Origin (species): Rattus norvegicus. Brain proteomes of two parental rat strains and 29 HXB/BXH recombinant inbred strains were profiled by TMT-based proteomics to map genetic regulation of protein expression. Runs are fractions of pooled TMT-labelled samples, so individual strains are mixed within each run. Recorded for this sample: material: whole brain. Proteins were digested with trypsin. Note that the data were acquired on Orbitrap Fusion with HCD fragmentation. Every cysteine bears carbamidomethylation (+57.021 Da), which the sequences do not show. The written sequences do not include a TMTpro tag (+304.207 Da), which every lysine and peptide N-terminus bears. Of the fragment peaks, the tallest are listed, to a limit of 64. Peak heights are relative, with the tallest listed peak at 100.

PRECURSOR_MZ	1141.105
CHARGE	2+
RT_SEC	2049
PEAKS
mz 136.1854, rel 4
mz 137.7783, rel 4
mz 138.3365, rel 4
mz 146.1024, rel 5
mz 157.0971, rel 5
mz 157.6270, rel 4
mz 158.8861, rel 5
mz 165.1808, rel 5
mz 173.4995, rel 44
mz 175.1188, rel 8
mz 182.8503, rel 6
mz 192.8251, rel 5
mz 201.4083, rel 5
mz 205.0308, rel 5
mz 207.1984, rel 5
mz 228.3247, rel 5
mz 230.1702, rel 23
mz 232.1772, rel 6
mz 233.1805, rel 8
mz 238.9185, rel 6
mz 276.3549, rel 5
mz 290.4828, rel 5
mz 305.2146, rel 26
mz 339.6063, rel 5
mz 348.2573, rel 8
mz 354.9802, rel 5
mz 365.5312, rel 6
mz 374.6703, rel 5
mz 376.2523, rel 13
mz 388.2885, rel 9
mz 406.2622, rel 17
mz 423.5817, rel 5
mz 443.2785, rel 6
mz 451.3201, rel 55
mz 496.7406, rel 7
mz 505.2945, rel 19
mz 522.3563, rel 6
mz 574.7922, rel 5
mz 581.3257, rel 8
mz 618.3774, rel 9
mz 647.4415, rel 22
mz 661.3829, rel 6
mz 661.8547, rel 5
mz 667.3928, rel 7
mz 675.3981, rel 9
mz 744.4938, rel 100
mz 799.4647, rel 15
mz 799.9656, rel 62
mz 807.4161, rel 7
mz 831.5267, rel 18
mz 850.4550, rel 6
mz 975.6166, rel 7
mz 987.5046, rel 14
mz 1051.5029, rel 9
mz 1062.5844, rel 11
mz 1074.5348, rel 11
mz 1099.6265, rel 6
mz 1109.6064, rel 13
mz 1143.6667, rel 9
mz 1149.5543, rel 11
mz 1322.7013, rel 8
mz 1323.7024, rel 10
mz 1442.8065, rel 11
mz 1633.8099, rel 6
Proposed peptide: AELGM[+15.9949]NDSPSQSPPVK
Match confidence: near certain, 99%
Also possible: n/a
Mods: oxidation on M5
Matched intensity: 42%
Cleavages seen: 10 of 15
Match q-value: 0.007
Protein match: Propionate--CoA ligase (Acss2, A0A8I6GJ11)
Location: 270-285
Measured neutral mass: 2280.195 Da
Residues the ladder does not order: M5-D7, P9-Q11, P14-V15
Interpreted peaks:
744.4938 y4
451.3201 y1
305.2146 tag ion
647.4415 y3
505.2945 b2
831.5267 y5
987.5046 b7-CH4SO
376.2523 b1
1074.5348 b8-CH4SO
1143.6667 y8
618.3774 b3
675.3981 b4
1051.5029 b7
348.2573 a1